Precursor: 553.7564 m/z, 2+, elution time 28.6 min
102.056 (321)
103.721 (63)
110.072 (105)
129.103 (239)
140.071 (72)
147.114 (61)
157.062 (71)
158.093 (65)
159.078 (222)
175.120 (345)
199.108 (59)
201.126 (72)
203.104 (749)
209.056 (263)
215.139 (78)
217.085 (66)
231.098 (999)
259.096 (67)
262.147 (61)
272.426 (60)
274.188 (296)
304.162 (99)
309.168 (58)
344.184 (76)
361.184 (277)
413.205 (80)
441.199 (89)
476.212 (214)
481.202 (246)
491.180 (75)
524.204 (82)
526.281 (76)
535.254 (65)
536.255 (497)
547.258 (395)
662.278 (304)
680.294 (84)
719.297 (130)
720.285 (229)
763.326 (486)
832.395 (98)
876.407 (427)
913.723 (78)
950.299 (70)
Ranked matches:
  TELTDAN[Deamidated]GER [confident, 99%]
Chemical formula: C43H71N13O21 | Calculated mass: 1105.4887 Da | Mass error: +8.6 ppm | Share of listed intensity explained: 53% | Bonds covered: 7 of 9 | Observed mass: 1105.498 Da
Identified fragments:
m/z 102.056: imm E
m/z 158.093: y1-NH3+
m/z 175.120: y1+
m/z 203.104: a2+
m/z 215.139: int LT
m/z 217.085: int TD
m/z 231.098: b2+
m/z 304.162: y2+
m/z 344.184: b3+
m/z 361.184: y3+
m/z 476.212: y4+
m/z 662.278: y6+
m/z 763.326: y7+
m/z 876.407: y8+

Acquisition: This sample is of Homo sapiens origin. Conditions of this sample: method: Q Exactive, LC-MS/MS. Enzyme: trypsin. Peptide fragmentation: HCD.